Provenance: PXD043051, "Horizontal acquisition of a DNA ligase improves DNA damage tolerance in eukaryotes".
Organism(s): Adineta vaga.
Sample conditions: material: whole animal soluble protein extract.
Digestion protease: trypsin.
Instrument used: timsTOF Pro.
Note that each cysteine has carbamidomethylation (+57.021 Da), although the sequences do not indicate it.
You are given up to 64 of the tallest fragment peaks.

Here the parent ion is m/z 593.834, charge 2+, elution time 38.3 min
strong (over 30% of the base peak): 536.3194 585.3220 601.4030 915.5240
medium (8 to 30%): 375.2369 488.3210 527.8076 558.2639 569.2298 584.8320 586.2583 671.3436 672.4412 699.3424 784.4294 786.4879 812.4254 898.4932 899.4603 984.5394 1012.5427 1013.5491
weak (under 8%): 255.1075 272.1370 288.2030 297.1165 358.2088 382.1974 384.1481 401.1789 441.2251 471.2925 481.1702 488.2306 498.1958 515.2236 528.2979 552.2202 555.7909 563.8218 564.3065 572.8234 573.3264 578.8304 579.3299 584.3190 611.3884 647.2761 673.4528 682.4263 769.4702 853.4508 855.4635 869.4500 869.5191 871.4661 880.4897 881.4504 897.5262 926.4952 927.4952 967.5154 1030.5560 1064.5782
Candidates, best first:
1. DRENALISLR | very high, 99%
Elemental formula: C49H87N17O17
Theoretical neutral mass: 1185.6466 Da
Share of listed intensity explained: 78%
Bonds covered: 9 of 9
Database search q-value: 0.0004
Observed mass: 1185.653 Da
Residues the ladder does not order: none
Assignments: 536.3194 y_9^2 | 585.3220 p-17^2 | 915.5240 y_8 | 601.4030 y_5 | 812.4254 b_7 | 699.3424 b_6 | 586.2583 b_5 | 672.4412 y_6 | 786.4879 y_7 | 899.4603 b_8 | 488.3210 y_4 | 527.8076 y_9-17^2 | 569.2298 b_5-17 | 784.4294 a_7 | 1012.5427 b_9 | 671.3436 a_6 | 898.4932 y_8-17 | 584.8320 p-18^2 | 558.2639 a_5 | 375.2369 y_3 | 255.1075 b_2-17 | 515.2236 b_4 | 471.2925 y_4-17 | 384.1481 b_3-17 | 498.1958 b_4-17 | 881.4504 b_8-18 | 441.2251 b_8-18^2 | 272.1370 b_2 | 288.2030 y_2 | 358.2088 y_3-17 | 897.5262 y_8-18 | 871.4661 a_8 | 401.1789 b_3